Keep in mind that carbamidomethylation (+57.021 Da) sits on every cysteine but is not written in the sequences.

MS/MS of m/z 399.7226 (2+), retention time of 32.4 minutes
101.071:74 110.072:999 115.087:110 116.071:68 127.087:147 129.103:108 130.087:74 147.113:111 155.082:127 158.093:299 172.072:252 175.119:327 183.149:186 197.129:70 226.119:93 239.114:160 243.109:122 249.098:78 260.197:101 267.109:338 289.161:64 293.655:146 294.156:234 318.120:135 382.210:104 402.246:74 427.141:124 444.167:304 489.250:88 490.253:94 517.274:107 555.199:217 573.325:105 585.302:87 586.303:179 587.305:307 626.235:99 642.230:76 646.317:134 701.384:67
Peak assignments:
y1: 147.113
y2: 260.197
y5: 573.325
y6: 701.384
b2: 226.119
y1-H2O: 129.103
y1-NH3: 130.087
immonium Q: 101.071
Possible identities:
1. PQSPEIK, probability 0.60
2. PGASEPIK, probability 0.15
More than one peptide fits the precursor and some of the fragments.

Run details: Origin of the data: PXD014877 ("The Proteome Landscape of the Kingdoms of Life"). Recorded for this sample: organism: Gallus gallus; fraction: high-pH fraction 7. The proteins underwent trypsin digestion. Instrument: Q Exactive, HCD.